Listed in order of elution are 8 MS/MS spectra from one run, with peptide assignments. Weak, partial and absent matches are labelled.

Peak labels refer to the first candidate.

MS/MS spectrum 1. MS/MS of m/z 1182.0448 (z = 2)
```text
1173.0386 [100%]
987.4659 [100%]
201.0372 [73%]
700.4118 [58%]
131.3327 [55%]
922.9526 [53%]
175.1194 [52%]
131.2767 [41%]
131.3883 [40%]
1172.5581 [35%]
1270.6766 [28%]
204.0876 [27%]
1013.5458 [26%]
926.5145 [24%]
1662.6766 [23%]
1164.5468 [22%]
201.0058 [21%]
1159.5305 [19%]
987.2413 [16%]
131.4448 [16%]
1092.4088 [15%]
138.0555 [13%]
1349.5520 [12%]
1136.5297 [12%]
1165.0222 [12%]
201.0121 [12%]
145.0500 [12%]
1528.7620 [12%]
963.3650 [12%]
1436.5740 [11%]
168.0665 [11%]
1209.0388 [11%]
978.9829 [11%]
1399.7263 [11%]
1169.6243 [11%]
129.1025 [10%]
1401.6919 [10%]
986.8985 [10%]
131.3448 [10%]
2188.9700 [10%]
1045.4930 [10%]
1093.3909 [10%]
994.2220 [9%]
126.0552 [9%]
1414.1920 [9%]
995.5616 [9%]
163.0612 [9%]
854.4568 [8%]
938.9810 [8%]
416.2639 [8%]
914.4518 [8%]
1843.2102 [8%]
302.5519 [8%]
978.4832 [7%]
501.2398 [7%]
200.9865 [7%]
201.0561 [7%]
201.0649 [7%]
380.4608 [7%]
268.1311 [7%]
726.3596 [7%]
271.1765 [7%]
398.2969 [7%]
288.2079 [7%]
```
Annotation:
| m/z | ion |
|---|---|
| 175.1194 | y1 +R |
| 288.2079 | y2 +L |
| 416.2639 | y3 +Q |
| 700.4118 | y6 +GIN |
| 926.5145 | y8 +PE |
| 1013.5458 | y9 +S |
| 1169.6243 | y11 +GV |
| 1270.6766 | y12 +T |
| 1399.7263 | y13 +E |
| 1528.7620 | y14 +E |
| 922.9526 | y16^2 +C(cam)R |
| 987.4659 | y17^2 +E |
| 963.3650 | b7 |
| 1092.4088 | b8 +E |
| 1349.5520 | b11 +TGV |
| 1436.5740 | b12 +S |
| 1662.6766 | b14 +PE |
| 271.1765 | y2-NH3 |
| 914.4518 | y16-NH3^2 |
| 978.4832 | y17-H2O^2 |
| 1173.0386 | precursor-NH3^2 |
| 978.9829 | y17-H2O^2 13C |
Rank 1: WSDEC(cam)REETGVSPEGINQLR selected as M+1, probability 99%
Modified residues: carbamidomethylation on C5
Intensity explained: 48%
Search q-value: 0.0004
Measured neutral mass: 2362.075 Da (M+1 peak)

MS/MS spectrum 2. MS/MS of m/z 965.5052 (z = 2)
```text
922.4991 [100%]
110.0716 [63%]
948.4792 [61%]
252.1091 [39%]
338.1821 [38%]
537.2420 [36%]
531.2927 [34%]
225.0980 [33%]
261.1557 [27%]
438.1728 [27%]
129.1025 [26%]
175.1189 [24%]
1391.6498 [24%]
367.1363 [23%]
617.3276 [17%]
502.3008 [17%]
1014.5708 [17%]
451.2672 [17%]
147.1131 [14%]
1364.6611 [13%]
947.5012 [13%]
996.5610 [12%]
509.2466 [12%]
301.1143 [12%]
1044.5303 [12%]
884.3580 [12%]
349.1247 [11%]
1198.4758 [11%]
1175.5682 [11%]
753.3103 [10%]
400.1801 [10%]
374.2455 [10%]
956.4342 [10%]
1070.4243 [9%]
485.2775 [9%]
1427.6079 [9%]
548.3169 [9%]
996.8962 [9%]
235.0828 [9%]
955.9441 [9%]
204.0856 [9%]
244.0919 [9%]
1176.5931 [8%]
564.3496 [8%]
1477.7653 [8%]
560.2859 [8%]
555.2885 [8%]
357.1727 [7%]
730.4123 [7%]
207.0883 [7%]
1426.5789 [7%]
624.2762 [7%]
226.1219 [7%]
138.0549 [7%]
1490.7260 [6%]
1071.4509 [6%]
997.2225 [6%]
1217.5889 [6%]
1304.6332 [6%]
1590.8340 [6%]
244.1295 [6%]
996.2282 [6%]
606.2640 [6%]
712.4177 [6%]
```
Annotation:
| m/z | ion |
|---|---|
| 147.1131 | y1 +K |
| 560.2859 | y4 +HFE |
| 1217.5889 | y10 |
| 1364.6611 | y11 +F |
| 1590.8340 | y13 +LL |
| 225.0980 | b2 +SH |
| 338.1821 | b3 +L |
| 451.2672 | b4 +L |
| 564.3496 | b5 +L |
| 129.1025 | y1-H2O |
| 207.0883 | b2-H2O |
| 922.4991 | b8-NH3 |
| 374.2455 | LLF internal |
| 110.0716 | Imm-H |
Rank 1: SHLLLFLN(deam)KGEDHFEK selected as M+2, probability 50%
Measured neutral mass: 1928.996 Da (M+2 peak)

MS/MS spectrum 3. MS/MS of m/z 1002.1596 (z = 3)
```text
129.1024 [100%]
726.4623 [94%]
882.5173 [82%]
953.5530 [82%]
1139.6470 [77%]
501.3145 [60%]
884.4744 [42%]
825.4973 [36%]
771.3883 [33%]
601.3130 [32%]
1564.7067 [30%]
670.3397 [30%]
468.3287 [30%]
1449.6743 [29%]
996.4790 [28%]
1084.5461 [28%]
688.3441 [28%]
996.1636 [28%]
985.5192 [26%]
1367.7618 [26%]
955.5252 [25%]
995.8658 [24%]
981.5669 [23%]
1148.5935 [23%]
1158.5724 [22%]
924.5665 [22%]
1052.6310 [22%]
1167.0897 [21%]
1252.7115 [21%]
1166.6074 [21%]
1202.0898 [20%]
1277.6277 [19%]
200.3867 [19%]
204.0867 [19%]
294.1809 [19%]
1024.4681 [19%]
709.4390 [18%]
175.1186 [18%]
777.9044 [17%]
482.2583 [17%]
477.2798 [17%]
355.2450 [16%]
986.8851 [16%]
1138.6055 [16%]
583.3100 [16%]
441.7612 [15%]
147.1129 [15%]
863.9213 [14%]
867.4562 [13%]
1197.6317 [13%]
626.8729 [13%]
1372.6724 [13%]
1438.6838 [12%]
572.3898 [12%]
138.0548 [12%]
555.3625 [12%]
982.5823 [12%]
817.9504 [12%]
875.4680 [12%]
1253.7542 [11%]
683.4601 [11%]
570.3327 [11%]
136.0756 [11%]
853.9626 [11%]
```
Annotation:
| m/z | ion |
|---|---|
| 147.1129 | y1 +K |
| 294.1809 | y2 +F |
| 482.2583 | y4 +ST |
| 583.3100 | y5 +T |
| 670.3397 | y6 +S |
| 771.3883 | y7 +T |
| 985.5192 | y9 +TL |
| 1148.5935 | y10 +Y |
| 1277.6277 | y11 +E |
| 1449.6743 | y13 +GD |
| 1564.7067 | y14 +D |
| 1158.5724 | y21^2 |
| 1202.0898 | y22^2 +S |
| 1372.6724 | y26^2 |
| 601.3130 | b6 |
| 688.3441 | b7 +S |
| 884.4744 | b9 +PV |
| 1084.5461 | b11 +AE |
| 1197.6317 | b12 +L |
| 777.9044 | b15^2 +NKD |
| 863.9213 | b17^2 +GD |
| 129.1024 | y1-H2O |
| 136.0756 | Imm-Y |
Rank 1: KMGNAVSPVAELNKDGDEYTLTSTSTFK selected as M+1, probability 99%
Modified residues: none
Intensity explained: 36%
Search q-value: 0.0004
Protein's organism: Tenebrio molitor
Measured neutral mass: 3003.457 Da (M+1 peak)

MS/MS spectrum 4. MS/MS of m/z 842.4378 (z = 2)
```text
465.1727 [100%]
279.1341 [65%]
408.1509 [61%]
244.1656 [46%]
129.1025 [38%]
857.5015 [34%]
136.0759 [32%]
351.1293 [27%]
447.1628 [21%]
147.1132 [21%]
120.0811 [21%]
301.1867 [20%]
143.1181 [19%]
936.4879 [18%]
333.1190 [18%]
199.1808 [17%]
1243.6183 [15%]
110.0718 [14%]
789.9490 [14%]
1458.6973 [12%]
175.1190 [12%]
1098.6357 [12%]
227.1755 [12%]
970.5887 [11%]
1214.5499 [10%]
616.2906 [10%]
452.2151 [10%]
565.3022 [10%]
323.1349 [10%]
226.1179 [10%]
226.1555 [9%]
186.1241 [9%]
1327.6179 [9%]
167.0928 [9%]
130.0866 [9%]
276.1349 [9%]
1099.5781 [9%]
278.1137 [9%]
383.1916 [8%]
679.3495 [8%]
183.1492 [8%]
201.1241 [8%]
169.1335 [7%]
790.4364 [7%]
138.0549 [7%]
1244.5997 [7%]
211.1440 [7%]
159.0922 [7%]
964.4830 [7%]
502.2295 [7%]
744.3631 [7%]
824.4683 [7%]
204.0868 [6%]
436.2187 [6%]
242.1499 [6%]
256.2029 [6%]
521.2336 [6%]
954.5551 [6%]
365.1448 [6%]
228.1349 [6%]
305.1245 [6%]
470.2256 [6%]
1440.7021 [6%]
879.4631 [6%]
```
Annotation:
| m/z | ion |
|---|---|
| 147.1132 | y1 +K |
| 244.1656 | y2 +P |
| 242.1499 | b2 +(cam)-AL |
| 1214.5499 | b11 |
| 1327.6179 | b12 +I |
| 1440.7021 | b13 +L |
| 129.1025 | y1-H2O |
| 130.0866 | y1-NH3 |
| 226.1555 | y2-H2O |
| 879.4631 | b8-H2O |
| 110.0718 | Imm-H |
| 120.0811 | Imm-F |
Rank 1: (cam)-ALGNFHSLSDDILPK, probability 25%; ALGNFH(cam)SLSDDILPK, probability 5%
Too few site-determining ions to place the modification firmly.
Measured neutral mass: 1682.861 Da

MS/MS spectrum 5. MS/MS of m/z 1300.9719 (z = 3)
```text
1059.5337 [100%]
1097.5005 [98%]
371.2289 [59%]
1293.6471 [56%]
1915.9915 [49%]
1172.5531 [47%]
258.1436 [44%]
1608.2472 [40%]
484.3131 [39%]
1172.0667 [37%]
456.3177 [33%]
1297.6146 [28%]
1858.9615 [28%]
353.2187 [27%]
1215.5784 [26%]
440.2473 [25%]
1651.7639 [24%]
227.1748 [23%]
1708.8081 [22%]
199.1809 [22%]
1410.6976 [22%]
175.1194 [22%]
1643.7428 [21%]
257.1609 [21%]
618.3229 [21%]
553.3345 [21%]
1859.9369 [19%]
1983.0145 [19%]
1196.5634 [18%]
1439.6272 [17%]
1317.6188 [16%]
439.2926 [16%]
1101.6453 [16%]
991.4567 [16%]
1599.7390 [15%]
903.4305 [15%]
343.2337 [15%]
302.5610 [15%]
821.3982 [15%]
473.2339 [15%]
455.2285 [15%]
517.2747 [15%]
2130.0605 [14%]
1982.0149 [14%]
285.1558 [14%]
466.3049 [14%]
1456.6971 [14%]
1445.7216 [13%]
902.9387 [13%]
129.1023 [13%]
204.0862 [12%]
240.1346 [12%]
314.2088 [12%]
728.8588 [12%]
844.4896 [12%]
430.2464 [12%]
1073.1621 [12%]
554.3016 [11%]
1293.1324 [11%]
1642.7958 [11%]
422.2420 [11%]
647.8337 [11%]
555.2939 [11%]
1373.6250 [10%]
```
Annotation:
| m/z | ion |
|---|---|
| 175.1194 | y1 +R |
| 1059.5337 | y8 |
| 1293.6471 | y10 +PH |
| 1456.6971 | y11 +Y |
| 728.8588 | y11^2 |
| 821.3982 | y13^2 +GQ |
| 902.9387 | y14^2 +Y |
| 1172.0667 | y19^2 |
| 1215.5784 | y20^2 +S |
| 1317.6188 | y22^2 +GF |
| 1608.2472 | y27^2 |
| 1651.7639 | y28^2 +S |
| 227.1748 | b2 +LL |
| 314.2088 | b3 +S |
| 371.2289 | b4 +G |
| 484.3131 | b5 +I |
| 473.2339 | y7-NH3^2 |
| 1599.7390 | y27-NH3^2 |
| 353.2187 | b4-H2O |
| 466.3049 | b5-H2O |
| 199.1809 | a2 |
| 343.2337 | a4 |
| 456.3177 | a5 |
| 240.1346 | LSG-H2O internal |
| 258.1436 | LSG internal |
Rank 1: LLSGILSPNQNQGFSPQNAQYGQYPHPQQQFQQR selected as M+2, probability 90%
Modified residues: none
Intensity explained: 48%
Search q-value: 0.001
Protein's organism: Tenebrio molitor
Measured neutral mass: 3899.894 Da (M+2 peak)

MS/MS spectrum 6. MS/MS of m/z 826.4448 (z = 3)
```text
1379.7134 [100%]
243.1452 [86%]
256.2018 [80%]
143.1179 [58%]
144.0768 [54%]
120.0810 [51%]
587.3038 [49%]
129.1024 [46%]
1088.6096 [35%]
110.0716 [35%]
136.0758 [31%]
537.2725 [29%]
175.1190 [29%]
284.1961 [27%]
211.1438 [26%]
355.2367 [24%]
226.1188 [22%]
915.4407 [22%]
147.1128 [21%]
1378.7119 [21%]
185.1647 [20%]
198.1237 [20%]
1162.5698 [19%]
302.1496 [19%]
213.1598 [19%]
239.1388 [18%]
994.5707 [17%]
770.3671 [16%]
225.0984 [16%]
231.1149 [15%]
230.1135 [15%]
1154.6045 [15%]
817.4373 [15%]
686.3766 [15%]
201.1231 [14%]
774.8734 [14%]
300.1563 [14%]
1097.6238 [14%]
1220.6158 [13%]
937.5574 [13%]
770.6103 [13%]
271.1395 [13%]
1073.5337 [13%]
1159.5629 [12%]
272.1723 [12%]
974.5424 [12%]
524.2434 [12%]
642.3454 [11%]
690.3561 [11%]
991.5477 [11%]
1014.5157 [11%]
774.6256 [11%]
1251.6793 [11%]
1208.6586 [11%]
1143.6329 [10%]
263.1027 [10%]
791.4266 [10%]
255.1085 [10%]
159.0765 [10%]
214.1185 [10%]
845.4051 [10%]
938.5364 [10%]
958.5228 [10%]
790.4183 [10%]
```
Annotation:
| m/z | ion |
|---|---|
| 147.1128 | y1 +K |
| 587.3038 | y5 |
| 686.3766 | y6 +V |
| 915.4407 | y8 +ND |
| 1014.5157 | y9 +V |
| 284.1961 | b2 +(cam)-LI |
| 355.2367 | b3 +A |
| 129.1024 | y1-H2O |
| 143.1179 | a1 |
| 256.2018 | a2 |
| 300.1563 | AID internal |
Rank 1: (cam)-LIAIDVKDPIAEQVNDVPDVEK, probability 40%
Measured neutral mass: 2476.313 Da

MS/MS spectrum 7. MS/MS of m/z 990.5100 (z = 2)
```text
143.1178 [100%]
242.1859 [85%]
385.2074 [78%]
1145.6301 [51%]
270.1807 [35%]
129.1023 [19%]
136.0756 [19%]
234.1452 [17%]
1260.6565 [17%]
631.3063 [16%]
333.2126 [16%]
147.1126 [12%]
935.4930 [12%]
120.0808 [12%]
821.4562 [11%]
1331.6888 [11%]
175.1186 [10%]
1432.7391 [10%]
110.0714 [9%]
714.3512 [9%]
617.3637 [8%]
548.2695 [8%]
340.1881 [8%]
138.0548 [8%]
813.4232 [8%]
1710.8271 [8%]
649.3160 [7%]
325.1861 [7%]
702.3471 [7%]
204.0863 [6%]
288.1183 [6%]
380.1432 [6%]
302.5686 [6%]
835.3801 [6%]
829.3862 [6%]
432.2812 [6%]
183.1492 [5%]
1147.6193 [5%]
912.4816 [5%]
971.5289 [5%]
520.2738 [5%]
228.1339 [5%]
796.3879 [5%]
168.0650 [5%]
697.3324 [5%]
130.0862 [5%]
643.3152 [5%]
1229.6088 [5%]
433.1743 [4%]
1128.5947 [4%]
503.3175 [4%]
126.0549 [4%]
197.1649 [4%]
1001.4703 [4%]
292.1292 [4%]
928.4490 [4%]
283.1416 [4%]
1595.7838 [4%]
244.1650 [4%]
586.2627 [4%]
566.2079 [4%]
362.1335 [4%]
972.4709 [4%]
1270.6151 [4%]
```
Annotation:
| m/z | ion |
|---|---|
| 175.1186 | y1 +R |
| 935.4930 | y8 |
| 1145.6301 | y10 +LP |
| 1432.7391 | y13 +ADT |
| 385.2074 | b3 +(ac)-LTQ |
| 548.2695 | b4 +Y |
| 835.3801 | b7 +ADT |
| 1128.5947 | y10-NH3 |
| 520.2738 | a4 |
| 288.1183 | ADT internal |
| 136.0756 | Imm-Y |
Rank 1: (ac)-LTQYADTLPGLEQYAVR, probability 35%; (ac)-LTQYATDLPGLEQYAVR, probability 5%
Two adjacent residues could be the other way round.
Measured neutral mass: 1979.005 Da

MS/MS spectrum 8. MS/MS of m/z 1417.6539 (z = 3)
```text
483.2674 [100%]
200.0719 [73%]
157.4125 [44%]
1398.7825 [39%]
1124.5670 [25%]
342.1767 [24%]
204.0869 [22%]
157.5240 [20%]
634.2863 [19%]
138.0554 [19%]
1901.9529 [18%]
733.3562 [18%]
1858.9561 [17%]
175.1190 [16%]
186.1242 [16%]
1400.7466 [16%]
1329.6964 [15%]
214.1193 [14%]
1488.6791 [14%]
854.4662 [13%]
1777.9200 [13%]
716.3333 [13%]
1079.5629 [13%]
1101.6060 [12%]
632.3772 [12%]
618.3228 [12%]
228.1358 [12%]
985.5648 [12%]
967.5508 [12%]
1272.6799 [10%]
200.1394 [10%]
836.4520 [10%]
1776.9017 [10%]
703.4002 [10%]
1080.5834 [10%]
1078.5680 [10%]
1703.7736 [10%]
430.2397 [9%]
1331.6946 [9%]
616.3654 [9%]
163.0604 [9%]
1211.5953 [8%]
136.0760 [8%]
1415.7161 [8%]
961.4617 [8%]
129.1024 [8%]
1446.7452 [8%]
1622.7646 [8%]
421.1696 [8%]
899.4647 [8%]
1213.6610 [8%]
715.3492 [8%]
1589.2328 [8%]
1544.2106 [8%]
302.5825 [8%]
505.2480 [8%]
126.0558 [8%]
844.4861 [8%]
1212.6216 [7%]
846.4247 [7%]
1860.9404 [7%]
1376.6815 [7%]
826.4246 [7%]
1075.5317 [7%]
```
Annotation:
| m/z | ion |
|---|---|
| 175.1190 | y1 +R |
| 483.2674 | y4 +PNP |
| 899.4647 | y8 |
| 1124.5670 | y11 +PGA |
| 1211.5953 | y12 +S |
| 1589.2328 | y29^2 |
| 214.1193 | b2 +NV |
| 342.1767 | b3 +Q |
| 505.2480 | b4 +Y |
| 634.2863 | b5 +E |
| 733.3562 | b6 +V |
| 846.4247 | b7 +I |
| 961.4617 | b8 +D |
| 715.3492 | b6-H2O |
| 716.3333 | b6-NH3 |
| 186.1242 | a2 |
| 421.1696 | QYE internal |
| 136.0760 | Imm-Y |
Rank 1: NVQYEVIDIAEPENEGLKDFMQTN(deam)C(cam)TSPGATISDPNPR, probability 30%; NVQYEVIDIAEPENEGLKDFMQTNC(cam)TSPGATISDPNPR selected as M+1, probability 25%; NVQYEVIDIAEPEN(deam)EGLKDFMQTNC(cam)TSPGATISDPNPR, probability 25%; NVQYEVIDIAEPENEGLKDFMQ(deam)TNC(cam)TSPGATISDPNPR, probability 10%
The extra dalton could be deamidation or an isotope peak.
Protein's organism: Tenebrio molitor
Measured neutral mass: 4249.940 Da

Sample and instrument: The sample was sourced from Tenebrio molitor. The study profiles the proteomes of adult yellow mealworm gonads to follow reproductive ageing. Ovaries and testes were taken from one eclosion cohort at 1, 20 and 50 days after eclosion: newly emerged adults, peak oviposition and post-peak. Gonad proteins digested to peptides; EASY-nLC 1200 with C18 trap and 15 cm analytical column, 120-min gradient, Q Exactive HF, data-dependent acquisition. Protease used: trypsin. The instrument was Q Exactive HF, and the fragmentation method was HCD.